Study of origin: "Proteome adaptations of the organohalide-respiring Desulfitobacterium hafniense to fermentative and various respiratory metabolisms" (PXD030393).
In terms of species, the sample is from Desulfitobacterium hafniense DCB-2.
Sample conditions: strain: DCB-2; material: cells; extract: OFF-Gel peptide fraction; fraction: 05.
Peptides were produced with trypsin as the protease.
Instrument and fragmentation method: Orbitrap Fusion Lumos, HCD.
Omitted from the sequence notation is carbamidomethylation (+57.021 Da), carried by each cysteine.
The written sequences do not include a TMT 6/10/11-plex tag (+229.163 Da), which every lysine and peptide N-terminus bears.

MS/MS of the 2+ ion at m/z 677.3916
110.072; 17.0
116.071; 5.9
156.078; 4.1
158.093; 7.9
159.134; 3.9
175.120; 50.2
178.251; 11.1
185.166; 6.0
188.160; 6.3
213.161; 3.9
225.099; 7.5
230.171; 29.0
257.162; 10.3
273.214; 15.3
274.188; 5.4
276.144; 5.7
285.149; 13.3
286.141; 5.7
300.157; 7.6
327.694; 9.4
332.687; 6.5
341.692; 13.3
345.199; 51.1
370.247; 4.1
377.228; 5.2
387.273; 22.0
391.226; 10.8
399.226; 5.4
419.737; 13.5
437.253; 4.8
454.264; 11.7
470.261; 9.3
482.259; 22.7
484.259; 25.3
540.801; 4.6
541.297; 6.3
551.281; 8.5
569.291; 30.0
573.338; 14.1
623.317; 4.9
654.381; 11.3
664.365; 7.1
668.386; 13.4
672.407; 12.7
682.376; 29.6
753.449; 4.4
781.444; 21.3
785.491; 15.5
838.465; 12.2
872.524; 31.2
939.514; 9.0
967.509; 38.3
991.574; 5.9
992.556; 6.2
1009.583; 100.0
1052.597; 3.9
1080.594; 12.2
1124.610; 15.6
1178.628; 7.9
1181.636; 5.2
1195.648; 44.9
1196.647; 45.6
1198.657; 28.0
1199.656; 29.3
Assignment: DHSLVGELVR - confident, 99%
Modifications: only the fixed ones; Calculated monoisotopic mass: 1352.7615 Da; Precursor error: +5.3 ppm; Bond coverage: 9 of 9; Protein match: Protein serine/threonine phosphatase (Dhaf_3847, B8FS75); Location: 133-142; Species: Desulfitobacterium hafniense
Annotated peaks:
m/z 110.07: imm. H
m/z 158.09: y1-NH3
m/z 175.12: y1
m/z 185.17: int. LV-CO
m/z 213.16: int. LV
m/z 225.10: int. HS
m/z 230.17: tag ion
m/z 257.16: y2-NH3
m/z 274.19: y2
m/z 286.14: int. VGE
m/z 300.16: int. GEL
m/z 345.20: b1
m/z 370.25: y3-NH3
m/z 387.27: y3
m/z 391.23: b5^2
m/z 399.23: int. LVGE
m/z 419.74: b6^2
m/z 437.25: int. HSLV
m/z 454.26: a2
m/z 482.26: b2
m/z 484.26: b7^2
m/z 540.80: b8^2
m/z 541.30: a3
m/z 551.28: b3-H2O
m/z 569.29: b3
m/z 573.34: y5
m/z 654.38: a4
m/z 664.37: b4-H2O
m/z 668.39: p-H2O^2
m/z 672.41: y6
m/z 682.38: b4
m/z 753.45: a5
m/z 781.44: b5
m/z 785.49: y7
m/z 838.47: b6
m/z 872.52: y8
m/z 939.51: a7
m/z 967.51: b7
m/z 991.57: y9-H2O
m/z 992.56: y9-NH3
m/z 1009.58: y9
m/z 1052.60: a8
m/z 1080.59: b8